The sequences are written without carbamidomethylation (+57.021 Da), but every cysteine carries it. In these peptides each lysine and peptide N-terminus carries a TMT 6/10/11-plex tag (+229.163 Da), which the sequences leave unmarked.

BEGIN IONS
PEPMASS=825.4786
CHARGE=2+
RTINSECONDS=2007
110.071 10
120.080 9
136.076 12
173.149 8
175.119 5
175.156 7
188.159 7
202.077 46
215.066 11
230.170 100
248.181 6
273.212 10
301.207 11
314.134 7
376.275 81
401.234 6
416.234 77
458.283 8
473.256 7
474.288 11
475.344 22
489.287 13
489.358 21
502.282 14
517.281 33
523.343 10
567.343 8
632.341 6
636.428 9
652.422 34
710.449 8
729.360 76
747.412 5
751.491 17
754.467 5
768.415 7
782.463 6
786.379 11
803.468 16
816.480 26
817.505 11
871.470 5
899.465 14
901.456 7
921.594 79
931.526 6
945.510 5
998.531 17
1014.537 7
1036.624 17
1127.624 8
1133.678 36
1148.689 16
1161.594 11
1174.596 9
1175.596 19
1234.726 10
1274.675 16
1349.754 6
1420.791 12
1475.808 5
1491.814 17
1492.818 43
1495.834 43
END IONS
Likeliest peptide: GNTPTNSILFK
Estimated confidence: high, 90%
Mods: only the fixed ones; Calculated monoisotopic mass: 1648.9554 Da; Observed mass: 1648.943 Da; Order taken from the database: G1-N2, P4-S7
Explained peaks: 120.080 F immonium; 230.170 cleaved tag; 376.275 y1; 401.234 b2; 474.288 a3; 502.282 b3; 523.343 y2; 636.428 y3; 816.480 p-H2O 2+; 901.456 b7; 1014.537 b8; 1127.624 b9; 1148.689 y8

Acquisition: The sample under study is from Chryseobacterium sp. P567. The proteins underwent trypsin digestion. Note that the data were acquired on Orbitrap Exploris 480 with HCD fragmentation.